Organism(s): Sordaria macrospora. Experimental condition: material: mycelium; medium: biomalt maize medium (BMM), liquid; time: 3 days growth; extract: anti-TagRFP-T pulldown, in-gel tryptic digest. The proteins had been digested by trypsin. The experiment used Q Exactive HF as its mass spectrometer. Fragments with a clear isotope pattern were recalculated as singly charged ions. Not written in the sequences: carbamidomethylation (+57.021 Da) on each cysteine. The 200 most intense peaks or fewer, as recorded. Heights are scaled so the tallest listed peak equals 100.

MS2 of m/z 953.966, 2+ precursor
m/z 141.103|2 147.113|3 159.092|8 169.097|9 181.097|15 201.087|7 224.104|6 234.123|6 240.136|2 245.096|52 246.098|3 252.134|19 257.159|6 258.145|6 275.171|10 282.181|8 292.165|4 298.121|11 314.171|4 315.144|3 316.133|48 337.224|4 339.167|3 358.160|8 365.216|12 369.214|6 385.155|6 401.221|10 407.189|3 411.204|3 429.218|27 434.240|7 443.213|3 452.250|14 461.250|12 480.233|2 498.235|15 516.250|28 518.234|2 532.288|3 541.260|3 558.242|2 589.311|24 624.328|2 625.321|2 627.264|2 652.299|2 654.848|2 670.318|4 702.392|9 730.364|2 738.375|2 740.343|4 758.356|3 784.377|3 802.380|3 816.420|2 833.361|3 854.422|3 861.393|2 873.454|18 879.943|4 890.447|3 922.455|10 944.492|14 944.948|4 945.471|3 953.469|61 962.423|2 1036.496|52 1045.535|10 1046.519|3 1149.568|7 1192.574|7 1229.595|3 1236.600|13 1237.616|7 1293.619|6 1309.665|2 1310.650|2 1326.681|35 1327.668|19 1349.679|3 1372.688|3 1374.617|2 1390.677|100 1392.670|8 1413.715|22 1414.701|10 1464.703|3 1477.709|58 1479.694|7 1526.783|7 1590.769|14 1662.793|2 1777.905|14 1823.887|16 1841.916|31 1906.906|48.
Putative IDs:
1) AELEDLSLPEADKEYGK | 0.90
Monoisotopic mass: 1905.9208 Da
Explained intensity: 10%
Bond coverage: 9 of 16
Protein: Carboxypeptidase (SMACR_01911, A0A8S8ZX07)
Organism: Sordaria macrospora
Residues the ladder does not order: A1-E2, P9-D12, K13-G16
Ion assignments: 1036.496 y9, 1236.600 y11, 201.087 b2, 1149.568 y10, 740.343 b7-H2O, 944.948 parent-H2O^2+, 314.171 b3, 443.213 b4, 147.113 y1, 945.471 parent-NH3^2+, 1464.703 y13, 1349.679 y12, 758.356 b7, 730.364 a7, 624.328 y5, 558.242 b5